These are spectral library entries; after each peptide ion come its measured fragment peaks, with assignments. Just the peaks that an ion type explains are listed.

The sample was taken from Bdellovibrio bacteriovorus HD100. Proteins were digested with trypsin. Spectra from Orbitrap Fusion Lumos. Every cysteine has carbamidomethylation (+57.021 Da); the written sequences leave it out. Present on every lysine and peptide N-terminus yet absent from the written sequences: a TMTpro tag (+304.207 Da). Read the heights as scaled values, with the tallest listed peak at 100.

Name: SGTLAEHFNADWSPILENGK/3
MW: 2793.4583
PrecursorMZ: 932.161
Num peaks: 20
110.071 53 Imm-H
305.215 16 tag ion
451.319 50 y1
500.773 58 b7^2
508.343 32 y2
537.827 13 y7^2
574.305 25 b8^2
622.384 34 y3
631.326 43 b9^2
663.396 31 b4
666.847 44 b10^2
724.360 89 b11^2
724.859 91 b11^2 isotope
734.435 41 b5
751.428 23 y4
851.914 14 b13-H2O^2
863.478 100 b6
1057.626 16 y7-NH3
1074.642 69 y7
1161.679 28 y8
Probability correct: 0.99

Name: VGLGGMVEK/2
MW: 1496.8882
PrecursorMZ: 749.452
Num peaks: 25
305.214 45 tag ion
376.288 41 a1
404.283 90 b1
451.320 100 y1
461.304 44 b2
546.393 26 a3
562.352 4 y2-H2O
574.389 44 b3
580.362 50 y2
631.409 21 b4
679.431 29 y3
688.431 23 b5
740.452 13 p-H2O^2
791.478 12 a6
801.464 3 b6-H2O
810.470 17 y4
819.472 47 b6
867.495 25 y5
890.546 6 a7
918.539 48 b7
924.513 65 y6
1019.584 3 y7-H2O
1037.599 14 y7
1047.583 39 b8
1094.618 90 y8
Probability correct: 0.99

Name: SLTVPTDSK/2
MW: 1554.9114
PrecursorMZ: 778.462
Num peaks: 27
305.214 6 tag ion
364.252 2 a1
392.247 17 b1
426.243 2 y5^2
451.320 8 y1
477.335 4 a2
487.320 3 b2-H2O
505.331 14 b2
538.352 30 y2
578.383 3 a3
588.368 9 b3-H2O
606.378 49 b3
653.378 6 y3
677.452 11 a4
687.436 17 b4-H2O
705.446 51 b4
754.425 4 y4
769.457 7 p-H2O^2
802.502 1 b5
833.468 4 y5-H2O
851.479 100 y5
903.548 2 b6
950.547 11 y6
1018.573 13 b7
1051.595 8 y7
1105.609 2 b8
1164.677 5 y8
Probability correct: 0.99

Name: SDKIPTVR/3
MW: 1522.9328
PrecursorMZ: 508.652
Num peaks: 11
257.160 15 y2-NH3
274.188 8 y2
305.214 13 tag ion
392.246 12 b1
455.260 37 y4-NH3
470.291 100 b3^2
472.287 64 y4
526.833 99 b4^2
566.855 8 y7^2
585.371 18 y5
625.885 28 b6^2
Probability correct: 0.98

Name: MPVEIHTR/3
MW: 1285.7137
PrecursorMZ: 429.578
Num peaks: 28
110.071 5 Imm-H
175.119 7 y1
207.116 7 y3^2
239.113 2 int HT
251.150 3 int IH
263.658 2 y4^2
276.166 8 y2
305.214 9 tag ion
319.175 3 y5-H2O^2
326.171 3 int PVE
362.182 2 int EIH-H2O
380.193 3 int EIH
396.198 5 y3-NH3
408.260 13 a1
413.225 26 y3
426.239 2 y7^2
436.255 100 b1
526.308 19 y4
533.309 2 b2
604.382 5 a3
632.376 11 b3
637.340 9 y5-H2O
655.351 33 y5
733.421 1 a4
754.418 8 y6
761.419 11 b4
834.450 1 y7-NH3
851.471 10 y7
Probability correct: 0.99

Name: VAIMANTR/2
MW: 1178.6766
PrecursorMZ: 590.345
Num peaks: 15
259.139 33 y2-NH3
276.165 23 y2
305.214 29 tag ion
373.181 40 y3-NH3
376.287 53 a1
404.283 92 b1
444.219 14 y4-NH3
461.245 15 y4
475.319 78 b2
588.404 100 b3
688.344 8 y6-NH3
719.443 51 b4
776.405 54 y7
790.480 28 b5
904.519 14 b6
Probability correct: 0.99